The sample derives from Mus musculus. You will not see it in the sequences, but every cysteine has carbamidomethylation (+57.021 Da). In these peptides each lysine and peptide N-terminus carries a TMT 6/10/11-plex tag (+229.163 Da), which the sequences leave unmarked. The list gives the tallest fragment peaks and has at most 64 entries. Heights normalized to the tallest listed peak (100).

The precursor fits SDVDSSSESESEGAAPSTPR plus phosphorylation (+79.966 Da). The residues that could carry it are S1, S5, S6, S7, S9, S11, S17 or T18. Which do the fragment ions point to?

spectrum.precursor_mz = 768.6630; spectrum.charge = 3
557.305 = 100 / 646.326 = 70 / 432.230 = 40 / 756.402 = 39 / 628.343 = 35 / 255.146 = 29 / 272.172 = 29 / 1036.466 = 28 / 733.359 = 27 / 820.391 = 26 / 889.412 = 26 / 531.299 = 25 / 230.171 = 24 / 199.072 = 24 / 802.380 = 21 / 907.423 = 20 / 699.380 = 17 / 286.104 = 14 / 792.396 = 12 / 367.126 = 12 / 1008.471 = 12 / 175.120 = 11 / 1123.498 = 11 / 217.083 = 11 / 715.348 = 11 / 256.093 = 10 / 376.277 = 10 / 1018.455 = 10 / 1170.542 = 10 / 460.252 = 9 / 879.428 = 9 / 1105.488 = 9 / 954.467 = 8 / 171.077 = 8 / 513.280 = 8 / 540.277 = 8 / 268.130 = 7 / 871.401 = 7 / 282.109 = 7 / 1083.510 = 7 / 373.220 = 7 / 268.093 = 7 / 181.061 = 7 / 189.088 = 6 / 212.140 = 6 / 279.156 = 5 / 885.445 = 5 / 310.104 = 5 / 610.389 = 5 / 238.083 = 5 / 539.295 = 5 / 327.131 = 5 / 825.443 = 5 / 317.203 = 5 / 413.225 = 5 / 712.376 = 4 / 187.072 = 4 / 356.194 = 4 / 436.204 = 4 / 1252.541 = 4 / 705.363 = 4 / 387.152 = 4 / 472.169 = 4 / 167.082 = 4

Putting the modification on S11 matches b9 at 1123.498 and b10 at 1252.541; putting it on S9 does not. Take b7 at 907.423, b8 at 1036.466 and b9 at 1123.498: this evidence fits S11 and not S7. The fragment evidence, b6 at 820.391, b7 at 907.423 and b8 at 1036.466, agrees with S11 but not with S6. The site of modification is S11; the peptide is SDVDSSSESES(ph)EGAAPSTPR.

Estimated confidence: 99%
Fragment annotation: 557.31: y5, 646.33: b4, 432.23: b2, 756.40: y8, 628.34: y6, 255.15: y2-17, 272.17: y2, 1036.47: b8, 733.36: b5, 820.39: b6, 889.41: b7-18, 531.30: b3, 230.17: intact tag, 199.07: int(SE-18), 802.38: b6-18, 907.42: b7, 699.38: y7, 792.40: a6, 1008.47: a8, 175.12: y1, 1123.50: b9, 217.08: int(SE), 715.35: b5-18, 1018.46: b8-18, 1170.54: y12-98, 460.25: y4, 879.43: a7, 1105.49: b9-18, 954.47: y10-98, 171.08: int(ST-18), 540.28: y5-17, 1083.51: y11-98, 373.22: y3, 189.09: int(ST), 279.16: y5^2+, 885.45: y9, 539.30: y5-18, 317.20: b1, 187.07: int(EG), 356.19: y3-17, 1252.54: b10, 705.36: a5